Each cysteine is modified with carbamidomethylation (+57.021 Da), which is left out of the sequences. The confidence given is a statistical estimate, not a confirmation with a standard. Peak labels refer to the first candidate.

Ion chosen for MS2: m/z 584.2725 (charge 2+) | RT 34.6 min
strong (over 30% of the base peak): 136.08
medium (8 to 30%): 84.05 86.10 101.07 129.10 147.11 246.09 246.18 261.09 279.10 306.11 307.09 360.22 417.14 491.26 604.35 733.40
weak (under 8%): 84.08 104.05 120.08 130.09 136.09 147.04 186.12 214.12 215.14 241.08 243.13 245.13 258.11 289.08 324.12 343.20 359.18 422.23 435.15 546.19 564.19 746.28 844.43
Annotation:
- y1 +K, 147.11
- y2 +V, 246.18
- y3 +N, 360.22
- y4 +M, 491.26
- y5 +L, 604.35
- y6 +E, 733.40
- b2 +(fo)-DY, 307.09
- b3 +Q, 435.15
- b4 +E, 564.19
- y1-18, 129.10
- y1-17, 130.09
- y3-17, 343.20
- y7-17, 844.43
- y7-18^2, 422.23
- b2-18, 289.08
- b3-18, 417.14
- b4-18, 546.19
- a2, 279.10
- NV-28 internal, 186.12
- NV internal, 214.12
- EL-28 internal, 215.14
- EL internal, 243.13
- LM internal, 245.13
- MN internal, 246.09
- QE internal, 258.11
- LMN internal, 359.18
- E-18 immonium, 84.05
- K-17 immonium, 84.08
- L/I immonium, 86.10
- Q immonium, 101.07
- M immonium, 104.05
- Y immonium, 136.08
Peptide matches: {"(fo)-DYQELMNVK": 0.85}
Modified residues: formylation on the N-terminus
Chemical formula: C50H78N12O18S
Precursor error: +2.3 ppm
Cleavages seen: 7 of 8
Organism: Homo sapiens
Order not shown by the fragments: D1-Y2

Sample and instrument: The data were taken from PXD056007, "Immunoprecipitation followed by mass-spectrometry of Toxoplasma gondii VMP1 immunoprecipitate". organism=Toxoplasma gondii RH. Tachyzoites lysed in NP-40 buffer; anti-HA immunoprecipitation with protein A/G magnetic beads; short SDS-PAGE, in-gel trypsin digestion; LC-MS/MS on Q Exactive HF with HCD fragmentation. Sample conditions: strain: RH TIR1; material: tachyzoites grown in human foreskin fibroblasts; genotype: parental (RHTIR1); treatment: no auxin (IAA); time: 48 h post-infection; extract: anti-HA immunoprecipitate. The protein sample was treated with trypsin for digestion. Which instrument and fragmentation? Q Exactive HF and HCD.